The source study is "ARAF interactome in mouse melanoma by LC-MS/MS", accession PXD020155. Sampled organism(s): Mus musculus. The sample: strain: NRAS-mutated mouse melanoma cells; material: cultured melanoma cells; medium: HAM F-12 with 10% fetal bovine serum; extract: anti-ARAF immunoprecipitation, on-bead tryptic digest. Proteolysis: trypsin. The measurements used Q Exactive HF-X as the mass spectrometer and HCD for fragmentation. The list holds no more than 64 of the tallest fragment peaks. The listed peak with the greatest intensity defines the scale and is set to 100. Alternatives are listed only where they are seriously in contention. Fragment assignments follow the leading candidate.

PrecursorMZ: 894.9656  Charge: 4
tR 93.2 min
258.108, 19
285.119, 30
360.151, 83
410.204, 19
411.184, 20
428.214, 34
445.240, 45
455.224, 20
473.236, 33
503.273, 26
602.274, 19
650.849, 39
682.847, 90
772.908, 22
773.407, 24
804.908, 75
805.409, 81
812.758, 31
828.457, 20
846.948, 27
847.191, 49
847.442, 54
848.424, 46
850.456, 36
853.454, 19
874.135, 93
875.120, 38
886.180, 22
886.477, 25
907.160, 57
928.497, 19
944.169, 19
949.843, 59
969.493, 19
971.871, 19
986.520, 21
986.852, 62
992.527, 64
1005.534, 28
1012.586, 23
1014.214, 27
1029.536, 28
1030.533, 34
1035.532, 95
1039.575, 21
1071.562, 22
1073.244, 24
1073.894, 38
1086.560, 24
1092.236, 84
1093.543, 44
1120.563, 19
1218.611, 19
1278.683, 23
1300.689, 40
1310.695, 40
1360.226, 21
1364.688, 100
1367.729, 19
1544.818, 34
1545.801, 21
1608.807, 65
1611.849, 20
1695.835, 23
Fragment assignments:
y8 1005.534
y8++ 503.273
y9 1120.563
y11 1364.688
y11++ 682.847
y13 1608.807
y13++ 804.908
y14 1695.835
y14++ 848.424
y20+++ 812.758
y21+++ 850.456
y22++ 1310.695
y22+++ 874.135
y23++ 1360.226
y23+++ 907.160
y24+++ 949.843
y25+++ 992.527
y26+++ 1035.532
y27+++ 1073.244
y28+++ 1092.236
b4 360.151
b5 473.236
b6 602.274
y7-CH4SO 828.457
y11-CH4SO 1300.689
y11-CH4SO++ 650.849
y13-CH4SO 1544.818
y13-CH4SO++ 772.908
b3-H2O 285.119
b5-H2O 455.224
a5 445.240
int EQ 258.108
int QGLE 428.214
y13-CH4SO++ iso1 773.407
y13++ iso1 805.409
Top hit: SSQGLEQQVAITRLEQISPFPFDLIM(ox)REAEK
Reliability: 90%
Modified residues: oxidation on M26 | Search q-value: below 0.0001 | Protein match: 2-oxoglutarate dehydrogenase-like, mitochondrial (Ogdhl, E9Q7L0) | Protein's organism: Mus musculus | Residues the ladder does not order: S1-Q3, T12-I17, P19-F20, P21-F22, L24-K31